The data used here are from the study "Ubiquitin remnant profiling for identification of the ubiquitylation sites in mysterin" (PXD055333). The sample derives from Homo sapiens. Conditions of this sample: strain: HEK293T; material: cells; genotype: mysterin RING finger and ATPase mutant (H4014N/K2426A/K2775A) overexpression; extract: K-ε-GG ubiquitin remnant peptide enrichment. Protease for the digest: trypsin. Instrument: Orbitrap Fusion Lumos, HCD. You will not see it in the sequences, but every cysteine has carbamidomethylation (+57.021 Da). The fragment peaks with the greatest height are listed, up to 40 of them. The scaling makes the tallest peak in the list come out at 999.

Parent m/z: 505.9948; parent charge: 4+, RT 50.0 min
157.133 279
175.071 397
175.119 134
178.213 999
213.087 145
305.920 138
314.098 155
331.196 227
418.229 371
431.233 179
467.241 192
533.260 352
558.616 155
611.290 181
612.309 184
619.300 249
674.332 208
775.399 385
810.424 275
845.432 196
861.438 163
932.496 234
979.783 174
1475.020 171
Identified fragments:
y3 +PSK: 331.196
y4 +S: 418.229
y5 +D: 533.260
y6 +K(gg): 775.399
y10²⁺: 611.290
y14²⁺: 845.432
b3-H2O: 314.098
a2: 175.071
Assignment: DSEAQRLPDSFK(gg)DSPSK 90%
PTMs: a diglycine remnant of ubiquitin on K12; Formula: C84H133N25O33; Theoretical neutral mass: 2019.9498 Da; Precursor error: +0.2 ppm; Intensity explained: 37%; Bonds covered: 6 of 16; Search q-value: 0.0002; Taxon: Homo sapiens; Measured neutral mass: 2019.950 Da; Order not shown by the fragments: D1-E3, A4-L7, P8-F11, P15-K17